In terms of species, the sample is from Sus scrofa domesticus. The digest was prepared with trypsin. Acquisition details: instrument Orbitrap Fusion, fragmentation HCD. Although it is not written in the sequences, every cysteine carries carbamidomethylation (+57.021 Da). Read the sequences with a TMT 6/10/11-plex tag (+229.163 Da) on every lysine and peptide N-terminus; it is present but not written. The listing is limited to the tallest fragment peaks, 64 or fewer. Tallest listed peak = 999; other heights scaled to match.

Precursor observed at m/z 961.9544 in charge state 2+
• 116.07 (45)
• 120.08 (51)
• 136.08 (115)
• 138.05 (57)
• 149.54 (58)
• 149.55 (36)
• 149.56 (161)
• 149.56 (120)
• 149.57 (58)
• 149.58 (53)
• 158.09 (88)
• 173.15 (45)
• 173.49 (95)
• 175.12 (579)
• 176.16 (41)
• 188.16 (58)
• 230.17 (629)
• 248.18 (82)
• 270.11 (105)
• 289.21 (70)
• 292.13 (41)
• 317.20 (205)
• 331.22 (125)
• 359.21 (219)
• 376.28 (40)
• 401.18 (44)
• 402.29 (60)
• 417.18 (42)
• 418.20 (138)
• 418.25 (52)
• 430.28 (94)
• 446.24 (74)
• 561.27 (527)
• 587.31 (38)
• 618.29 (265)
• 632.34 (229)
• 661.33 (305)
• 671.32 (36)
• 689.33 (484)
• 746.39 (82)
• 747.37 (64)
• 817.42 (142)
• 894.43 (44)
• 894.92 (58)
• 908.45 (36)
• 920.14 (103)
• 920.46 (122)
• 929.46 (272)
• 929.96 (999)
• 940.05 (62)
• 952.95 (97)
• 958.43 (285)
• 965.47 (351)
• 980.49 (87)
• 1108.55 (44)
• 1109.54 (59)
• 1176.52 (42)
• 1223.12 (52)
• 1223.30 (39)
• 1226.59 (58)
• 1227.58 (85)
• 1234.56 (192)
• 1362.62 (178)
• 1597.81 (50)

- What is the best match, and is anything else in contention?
  ESDGAPGDFASLENER
Assignment confidence: secure

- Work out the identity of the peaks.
  120.08: F immonium, 158.09: y1-NH3, 175.12: y1, 230.17: tag ion, 270.11: internal-PGD, 331.22: a1, 359.21: b1, 401.18: y3-NH3, 418.20: y3, 418.25: a2, 446.24: b2, 561.27: b3, 618.29: b4, 661.33: a5, 671.32: b5-H2O, 689.33: b5, 747.37: y6, 952.95: prec-H2O(2+), 958.43: b8, 965.47: y8, 1234.56: y11, 1362.62: y13